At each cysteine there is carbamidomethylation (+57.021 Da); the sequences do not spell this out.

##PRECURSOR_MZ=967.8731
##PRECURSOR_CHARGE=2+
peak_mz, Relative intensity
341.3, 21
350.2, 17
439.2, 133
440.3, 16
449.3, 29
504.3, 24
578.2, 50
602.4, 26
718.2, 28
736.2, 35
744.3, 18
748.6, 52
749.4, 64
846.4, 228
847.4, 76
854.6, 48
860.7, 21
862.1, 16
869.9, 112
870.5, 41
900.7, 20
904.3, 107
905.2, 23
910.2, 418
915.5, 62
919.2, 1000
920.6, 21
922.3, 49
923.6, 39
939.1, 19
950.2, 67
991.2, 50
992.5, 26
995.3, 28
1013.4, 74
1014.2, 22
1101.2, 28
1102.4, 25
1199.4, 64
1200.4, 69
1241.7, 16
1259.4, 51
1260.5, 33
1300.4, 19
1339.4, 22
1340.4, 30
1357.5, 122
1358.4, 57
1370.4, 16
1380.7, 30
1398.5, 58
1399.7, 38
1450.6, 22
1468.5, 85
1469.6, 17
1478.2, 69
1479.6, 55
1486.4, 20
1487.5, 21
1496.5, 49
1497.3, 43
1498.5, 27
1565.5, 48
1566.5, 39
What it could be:
  YGEVEGTWS(+79.97)PFYS(+79.97)PR, 0.99
Theoretical neutral mass: 1933.7325 Da; Mass error: -0.4 ppm; Intensity explained: 70%; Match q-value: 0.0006
Matched peaks:
341.3 → y3-H3PO4
350.2 → b3
439.2 → y3
440.3 → y3 M+1
449.3 → b4
504.3 → y4-H3PO4
578.2 → b5
602.4 → y4
718.2 → b7-H2O
736.2 → b7
748.6 → y6-H3PO4
749.4 → y5
846.4 → y6
847.4 → y6 M+1
904.3 → b8-H2O
905.2 → b8-H2O M+1
915.5 → y7-H3PO4
919.2 → precursor-H3PO4 2+
922.3 → b8
991.2 → b9-H3PO4
995.3 → y7-H2O
1013.4 → y7
1014.2 → y7 M+1
1199.4 → y8
1259.4 → y10-H3PO4
1260.5 → y10-H3PO4 M+1
1339.4 → y10-H2O
1340.4 → y10-NH3
1357.5 → y10
1358.4 → y10 M+1
1398.5 → b12-H3PO4
1399.7 → b12-H3PO4 M+1
1468.5 → y11-H2O or a12
1486.4 → y11
1487.5 → y12-H3PO4
1496.5 → b12
1497.3 → b12 M+1
1565.5 → b13-H3PO4
1566.5 → b13-H3PO4 M+1

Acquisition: Taxonomy: Arabidopsis thaliana. Sample conditions: material: guard cell protoplasts; extract: phosphopeptides (HAMMOC enrichment). The proteins had been digested by trypsin. The experiment used LTQ Orbitrap as its mass spectrometer. Fragment tolerance: 0.5 m/z.